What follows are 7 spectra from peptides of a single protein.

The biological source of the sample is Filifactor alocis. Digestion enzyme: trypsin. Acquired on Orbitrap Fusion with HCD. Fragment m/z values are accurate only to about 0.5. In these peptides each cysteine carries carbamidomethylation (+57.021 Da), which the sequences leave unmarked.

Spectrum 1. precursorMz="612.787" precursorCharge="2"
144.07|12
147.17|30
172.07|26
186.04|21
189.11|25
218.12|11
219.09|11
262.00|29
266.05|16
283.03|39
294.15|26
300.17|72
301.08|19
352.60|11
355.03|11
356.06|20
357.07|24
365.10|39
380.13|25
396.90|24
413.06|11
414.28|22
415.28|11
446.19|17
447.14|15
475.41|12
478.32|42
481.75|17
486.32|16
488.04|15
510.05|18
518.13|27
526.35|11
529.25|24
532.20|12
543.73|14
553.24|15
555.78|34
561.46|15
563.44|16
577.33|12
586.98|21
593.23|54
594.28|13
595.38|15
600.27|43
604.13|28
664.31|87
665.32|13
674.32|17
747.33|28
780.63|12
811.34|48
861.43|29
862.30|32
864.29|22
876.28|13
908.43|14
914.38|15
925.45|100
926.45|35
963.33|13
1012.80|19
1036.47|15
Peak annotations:
147.17 y1 +K
294.15 y2 +M[Oxidation]
365.10 y3 +A
478.32 y4 +L
593.23 y5 +D
664.31 y6 +A
811.34 y7 +F
925.45 y8 +N
555.78 y10^2+ +GQ
172.07 b2 +NG
300.17 b3 +Q
414.28 b4 +N
747.33 b7 +FAD
908.43 y8-NH3
1036.47 y9-NH3
283.03 b3-NH3
914.38 b9-NH3
144.07 a2
594.28 y5 iso1
665.32 y6 iso1
926.45 y8 iso1
Candidate peptides:
- NGQNFADLAM[Oxidation]K - 99%

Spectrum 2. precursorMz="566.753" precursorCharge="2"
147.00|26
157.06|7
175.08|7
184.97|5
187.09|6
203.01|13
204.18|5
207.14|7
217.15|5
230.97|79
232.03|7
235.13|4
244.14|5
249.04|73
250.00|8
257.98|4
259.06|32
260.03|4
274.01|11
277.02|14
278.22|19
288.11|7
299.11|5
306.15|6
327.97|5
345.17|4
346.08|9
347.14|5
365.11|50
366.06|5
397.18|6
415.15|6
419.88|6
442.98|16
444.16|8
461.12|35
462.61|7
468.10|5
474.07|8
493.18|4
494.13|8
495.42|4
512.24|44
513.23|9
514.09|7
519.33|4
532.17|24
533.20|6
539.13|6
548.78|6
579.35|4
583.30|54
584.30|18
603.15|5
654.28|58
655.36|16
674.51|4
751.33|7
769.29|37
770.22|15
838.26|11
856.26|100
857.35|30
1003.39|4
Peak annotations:
147.00 y1 +K
278.22 y2 +M
365.11 y3 +S
512.24 y4 +F
583.30 y5 +A
654.28 y6 +A
769.29 y7 +D
856.26 y8 +S
1003.39 y9 +F
277.02 b2 +EF
494.13 y4-H2O
751.33 y7-H2O
259.06 b2-H2O
346.08 b3-H2O
461.12 b4-H2O
532.17 b5-H2O
603.15 b6-H2O
249.04 a2
838.26 y8-H2O or b8-NH3
366.06 y3 iso1
513.23 y4 iso1
533.20 b5-H2O iso1
584.30 y5 iso1
655.36 y6 iso1
770.22 y7 iso1
857.35 y8 iso1
Candidate peptides:
- EFSDAAFSMK - 99%

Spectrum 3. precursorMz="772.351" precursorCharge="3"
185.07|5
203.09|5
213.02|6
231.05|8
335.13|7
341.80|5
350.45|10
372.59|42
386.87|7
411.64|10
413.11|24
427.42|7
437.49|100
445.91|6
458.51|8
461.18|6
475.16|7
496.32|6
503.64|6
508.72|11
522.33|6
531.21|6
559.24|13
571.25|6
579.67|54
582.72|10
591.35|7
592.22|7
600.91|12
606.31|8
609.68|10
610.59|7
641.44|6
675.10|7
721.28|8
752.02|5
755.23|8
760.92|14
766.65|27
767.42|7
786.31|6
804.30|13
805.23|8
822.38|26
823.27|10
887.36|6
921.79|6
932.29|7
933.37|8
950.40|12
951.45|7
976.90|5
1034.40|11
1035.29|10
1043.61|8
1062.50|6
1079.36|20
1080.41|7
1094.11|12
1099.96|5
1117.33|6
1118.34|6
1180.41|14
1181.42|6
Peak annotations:
606.31 y5
721.28 y6 +D
822.38 y7 +T
411.64 y7^2+
950.40 y8 +Q
1079.36 y9 +E
1180.41 y10 +T
641.44 y11^2+ +T
1043.61 y18^2+
1094.11 y19^2+ +T
804.30 b7
1034.40 b9 +TE
933.37 y8-NH3
1062.50 y9-NH3
976.90 y17-H2O^2+
213.02 b2-NH3
786.31 b7-H2O
887.36 b8-H2O
559.24 b10-H2O^2+
609.68 b11-H2O^2+
766.65 prec-H2O^3+
805.23 b7 iso1
823.27 y7 iso1
951.45 y8 iso1
1080.41 y9 iso1
1181.42 y10 iso1
Candidate peptides:
- KTDENSETETTEQTDTETKK - 99%

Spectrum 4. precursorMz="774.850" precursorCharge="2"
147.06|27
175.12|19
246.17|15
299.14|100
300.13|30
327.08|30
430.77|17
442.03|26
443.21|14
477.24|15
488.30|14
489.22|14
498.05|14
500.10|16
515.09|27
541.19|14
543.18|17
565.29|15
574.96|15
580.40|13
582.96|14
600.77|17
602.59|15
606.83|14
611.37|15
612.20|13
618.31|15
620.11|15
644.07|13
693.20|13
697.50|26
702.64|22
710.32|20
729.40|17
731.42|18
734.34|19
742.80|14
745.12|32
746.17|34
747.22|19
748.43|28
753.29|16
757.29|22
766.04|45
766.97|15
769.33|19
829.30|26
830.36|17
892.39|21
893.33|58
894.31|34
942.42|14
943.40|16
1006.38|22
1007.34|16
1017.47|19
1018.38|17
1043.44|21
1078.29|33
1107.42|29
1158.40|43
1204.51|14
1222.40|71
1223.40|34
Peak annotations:
147.06 y1 +K
246.17 y2 +V
489.22 y4 +NE
618.31 y5 +E
746.17 y6 +Q
893.33 y7 +M[Oxidation]
1006.38 y8 +L
1107.42 y9 +T
1222.40 y10 +D
693.20 y11^2+ +Y
327.08 b2 +YY
442.03 b3 +D
543.18 b4 +T
299.14 a2
515.09 a4
766.04 prec-H2O^2+
747.22 y6 iso1
894.31 y7 iso1
1007.34 y8 iso1
1223.40 y10 iso1
Candidate peptides:
- YYDTLM[Oxidation]QENEVK - 99%

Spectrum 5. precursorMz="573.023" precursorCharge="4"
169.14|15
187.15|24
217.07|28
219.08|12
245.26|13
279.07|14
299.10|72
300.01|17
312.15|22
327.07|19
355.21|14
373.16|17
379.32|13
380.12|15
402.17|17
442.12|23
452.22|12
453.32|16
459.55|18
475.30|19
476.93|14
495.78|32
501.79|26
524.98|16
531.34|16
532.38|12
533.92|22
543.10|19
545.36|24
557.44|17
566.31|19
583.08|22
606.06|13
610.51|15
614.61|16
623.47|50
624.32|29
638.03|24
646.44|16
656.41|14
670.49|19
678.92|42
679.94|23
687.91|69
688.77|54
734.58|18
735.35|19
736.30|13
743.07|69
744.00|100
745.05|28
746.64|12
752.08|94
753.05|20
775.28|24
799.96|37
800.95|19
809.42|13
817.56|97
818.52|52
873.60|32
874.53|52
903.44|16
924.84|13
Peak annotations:
402.17 y3 +VRK
531.34 y4 +E
646.44 y5 +D
775.28 y6 +E
903.44 y7 +K
566.31 y9^2+ +EV
623.47 y10^2+ +N
687.91 y11^2+ +E
752.08 y12^2+ +Q
817.56 y13^2+ +M
924.84 y15^2+ +TL
327.07 b2 +YY
442.12 b3 +D
543.10 b4 +T
656.41 b5 +L
299.10 a2
501.79 y12^3+ or y8^2+
Candidate peptides:
- YYDTLMQENEVKEDEVRK - 99%

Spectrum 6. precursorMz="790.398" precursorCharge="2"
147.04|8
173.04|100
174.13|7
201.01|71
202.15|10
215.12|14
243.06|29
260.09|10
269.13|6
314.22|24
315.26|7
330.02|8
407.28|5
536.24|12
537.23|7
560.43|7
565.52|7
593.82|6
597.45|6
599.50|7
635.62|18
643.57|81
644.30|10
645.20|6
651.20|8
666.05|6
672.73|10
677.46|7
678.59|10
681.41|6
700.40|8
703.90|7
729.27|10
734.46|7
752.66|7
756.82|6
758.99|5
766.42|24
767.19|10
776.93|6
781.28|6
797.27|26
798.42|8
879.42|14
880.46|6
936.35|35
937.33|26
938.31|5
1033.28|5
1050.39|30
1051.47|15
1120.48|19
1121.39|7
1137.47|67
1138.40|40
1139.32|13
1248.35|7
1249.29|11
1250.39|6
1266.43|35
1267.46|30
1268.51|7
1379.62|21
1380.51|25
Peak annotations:
147.04 y1 +K
260.09 y2 +L
407.28 y3 +F
536.24 y4 +E
651.20 y5 +D
766.42 y6 +D
879.42 y7 +I
936.35 y8 +G
1050.39 y9 +N
1137.47 y10 +S
1266.43 y11 +E
1379.62 y12 +L
201.01 b2 +SI
314.22 b3 +L
644.30 b6 +ESN
243.06 y2-NH3
1033.28 y9-NH3
1120.48 y10-NH3
797.27 b8-NH3
173.04 a2
781.28 prec-H2O^2+
798.42 b8-NH3 iso1
880.46 y7 iso1
937.33 y8 iso1
1051.47 y9 iso1
1121.39 y10-NH3 iso1
1138.40 y10 iso1
1267.46 y11 iso1
Candidate peptides:
- SILESNGIDDEFLK - 99%

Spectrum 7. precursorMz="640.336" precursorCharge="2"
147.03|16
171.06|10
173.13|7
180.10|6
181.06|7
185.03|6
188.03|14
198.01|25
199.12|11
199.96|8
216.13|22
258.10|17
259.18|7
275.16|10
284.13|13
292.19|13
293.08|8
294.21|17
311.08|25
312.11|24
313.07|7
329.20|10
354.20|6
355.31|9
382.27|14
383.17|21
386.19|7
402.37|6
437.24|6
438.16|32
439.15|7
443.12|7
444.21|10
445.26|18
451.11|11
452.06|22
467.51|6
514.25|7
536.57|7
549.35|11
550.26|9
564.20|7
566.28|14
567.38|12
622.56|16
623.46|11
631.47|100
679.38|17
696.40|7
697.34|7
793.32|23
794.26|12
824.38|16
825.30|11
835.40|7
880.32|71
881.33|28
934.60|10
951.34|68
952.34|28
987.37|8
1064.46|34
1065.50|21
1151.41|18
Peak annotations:
147.03 y1 +K
275.16 y2 +Q
438.16 y3 +Y
566.28 y4 +Q
679.38 y5 +L
793.32 y6 +N
880.32 y7 +S
951.34 y8 +A
1064.46 y9 +I
1151.41 y10 +S
216.13 b2 +QS
329.20 b3 +I
258.10 y2-NH3
198.01 b2-H2O
311.08 b3-H2O
382.27 b4-H2O
383.17 b4-NH3
696.40 b7-H2O
697.34 b7-NH3
824.38 b8-H2O
987.37 b9-H2O
188.03 a2
631.47 prec-H2O^2+
439.15 y3 iso1
794.26 y6 iso1
881.33 y7 iso1
952.34 y8 iso1
1065.50 y9 iso1
Candidate peptides:
- QSIASNLQYQK - 99%

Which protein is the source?
PPIC-type PPIASE domain protein (HMPREF0389_00275, D6GRR9).

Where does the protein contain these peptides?
SILESNGIDDEFLK (124-137), YYDTLMQENEVK (149-160), YYDTLMQENEVKEDEVRK (149-166), NGQNFADLAMK (219-229), EFSDAAFSMK (254-263), QSIASNLQYQK (298-308), KTDENSETETTEQTDTETKK (346-365).

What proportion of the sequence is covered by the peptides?
Together they cover 84 out of 365 residues (23%).